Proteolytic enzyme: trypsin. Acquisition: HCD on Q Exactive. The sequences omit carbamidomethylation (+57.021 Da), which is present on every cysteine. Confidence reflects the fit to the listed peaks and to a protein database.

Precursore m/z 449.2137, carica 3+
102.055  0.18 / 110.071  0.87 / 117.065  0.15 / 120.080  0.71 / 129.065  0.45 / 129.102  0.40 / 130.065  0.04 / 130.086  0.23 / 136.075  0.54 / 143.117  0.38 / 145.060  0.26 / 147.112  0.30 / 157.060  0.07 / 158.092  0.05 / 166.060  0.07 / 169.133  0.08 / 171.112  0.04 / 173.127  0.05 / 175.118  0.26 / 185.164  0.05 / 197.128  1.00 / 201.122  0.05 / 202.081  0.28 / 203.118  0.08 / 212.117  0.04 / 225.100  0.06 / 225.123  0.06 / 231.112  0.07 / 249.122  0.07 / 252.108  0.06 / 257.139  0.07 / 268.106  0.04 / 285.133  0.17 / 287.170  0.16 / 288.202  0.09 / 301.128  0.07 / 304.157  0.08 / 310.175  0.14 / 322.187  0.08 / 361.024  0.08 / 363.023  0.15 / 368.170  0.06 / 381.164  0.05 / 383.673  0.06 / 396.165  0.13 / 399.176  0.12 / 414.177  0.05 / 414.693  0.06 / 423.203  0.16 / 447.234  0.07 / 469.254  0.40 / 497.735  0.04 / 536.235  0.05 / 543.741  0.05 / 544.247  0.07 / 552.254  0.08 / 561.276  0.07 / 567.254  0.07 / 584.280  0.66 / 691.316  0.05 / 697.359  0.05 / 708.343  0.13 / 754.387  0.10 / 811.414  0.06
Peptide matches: {"[-17.0265]-QIEFHFNHYK": 0.99}
Molecular formula: C65H84N16O16
Monoisotopic mass: 1344.6251 Da
Precursor error: -4.3 ppm
Intensity explained: 54%
Precursor neutral mass: 1344.619 Da
Residues the ladder does not order: Q1-I2, E3-F4
Assigned peaks:
y1+: 147.112
y2+: 310.175
y3+: 447.234
y4+: 561.276
y5+: 708.343
y6++: 423.203
b2+: 225.123
y1-H2O+: 129.102
y1-NH3+: 130.086
y4-NH3+: 544.247
y5-NH3+: 691.316
y6-NH3++: 414.693
y8-H2O++: 552.254
a2+: 197.128
internal-NH: 252.108
internal-FH-CO: 257.139
internal-FH: 285.133
internal-HY: 301.128
internal-EFH-H2O: 396.165
internal-HFN: 399.176
internal-EFH: 414.177
internal-HFNH: 536.235
imm E: 102.055
imm H: 110.071
imm F: 120.080
imm Y: 136.075